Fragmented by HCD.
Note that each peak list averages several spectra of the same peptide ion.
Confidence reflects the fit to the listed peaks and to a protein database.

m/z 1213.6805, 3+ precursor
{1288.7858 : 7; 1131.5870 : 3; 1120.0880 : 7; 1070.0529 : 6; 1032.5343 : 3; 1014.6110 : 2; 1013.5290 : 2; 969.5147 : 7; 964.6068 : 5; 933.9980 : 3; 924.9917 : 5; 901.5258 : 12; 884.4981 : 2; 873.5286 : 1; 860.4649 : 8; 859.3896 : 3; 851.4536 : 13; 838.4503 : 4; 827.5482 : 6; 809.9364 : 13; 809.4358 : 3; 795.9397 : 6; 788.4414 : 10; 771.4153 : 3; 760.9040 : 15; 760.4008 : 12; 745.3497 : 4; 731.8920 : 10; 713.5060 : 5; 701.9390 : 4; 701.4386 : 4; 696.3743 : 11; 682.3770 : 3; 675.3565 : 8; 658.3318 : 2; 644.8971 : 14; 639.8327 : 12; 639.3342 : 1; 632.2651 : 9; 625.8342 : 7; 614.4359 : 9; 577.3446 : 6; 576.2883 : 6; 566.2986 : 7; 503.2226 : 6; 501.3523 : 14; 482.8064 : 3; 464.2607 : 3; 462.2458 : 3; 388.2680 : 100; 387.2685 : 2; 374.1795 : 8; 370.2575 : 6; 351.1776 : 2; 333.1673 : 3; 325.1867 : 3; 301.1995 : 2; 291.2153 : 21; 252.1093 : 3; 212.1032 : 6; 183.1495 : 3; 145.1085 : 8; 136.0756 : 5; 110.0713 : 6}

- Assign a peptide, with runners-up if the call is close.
  * [iTRAQ4plex]-NDEELNK[iTRAQ4plex]FLAGVTFASGGVLPNIHNVLLPK[iTRAQ4plex], 0.99

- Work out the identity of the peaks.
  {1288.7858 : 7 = y10; 1131.5870 : 3 = b7; 1120.0880 : 7 = n/a; 1070.0529 : 6 = b18++; 1032.5343 : 3 = b17-H2O++; 1014.6110 : 2 = n/a; 1013.5290 : 2 = n/a; 969.5147 : 7 = b15++; 964.6068 : 5 = y7; 933.9980 : 3 = b14++; 924.9917 : 5 = b14-H2O++; 901.5258 : 12 = n/a; 884.4981 : 2 = n/a; 873.5286 : 1 = n/a; 860.4649 : 8 = b13++; 859.3896 : 3 = b6; 851.4536 : 13 = b13-H2O++; 838.4503 : 4 = n/a; 827.5482 : 6 = y6; 809.9364 : 13 = b12++; 809.4358 : 3 = n/a; 795.9397 : 6 = n/a; 788.4414 : 10 = n/a; 771.4153 : 3 = n/a; 760.9040 : 15 = b11++ isotope; 760.4008 : 12 = b11++; 745.3497 : 4 = b5; 731.8920 : 10 = b10++; 713.5060 : 5 = y5; 701.9390 : 4 = y11++ isotope; 701.4386 : 4 = y11++; 696.3743 : 11 = b9++; 682.3770 : 3 = n/a; 675.3565 : 8 = int. PNIHNV; 658.3318 : 2 = n/a; 644.8971 : 14 = y10++; 639.8327 : 12 = b8++; 639.3342 : 1 = n/a; 632.2651 : 9 = b4; 625.8342 : 7 = n/a; 614.4359 : 9 = y4; 577.3446 : 6 = n/a; 576.2883 : 6 = int. PNIHN; 566.2986 : 7 = b7++; 503.2226 : 6 = b3; 501.3523 : 14 = y3; 482.8064 : 3 = y7++; 464.2607 : 3 = int. IHNV; 462.2458 : 3 = int. PNIH; 388.2680 : 100 = y2; 387.2685 : 2 = n/a; 374.1795 : 8 = b2; 370.2575 : 6 = y2-H2O; 351.1776 : 2 = int. HNV; 333.1673 : 3 = n/a; 325.1867 : 3 = int. LPN; 301.1995 : 2 = n/a; 291.2153 : 21 = y1; 252.1093 : 3 = int. HN; 212.1032 : 6 = int. PN; 183.1495 : 3 = n/a; 145.1085 : 8 = tag ion; 136.0756 : 5 = n/a; 110.0713 : 6 = H immonium}

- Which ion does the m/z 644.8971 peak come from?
  mz=644.8971; ion=y10++; description=the last 10 residues (PNIHNVLLPK), charge 2+

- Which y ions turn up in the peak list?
  y1, y2, y3, y4, y5, y6, y7, y10 and y11.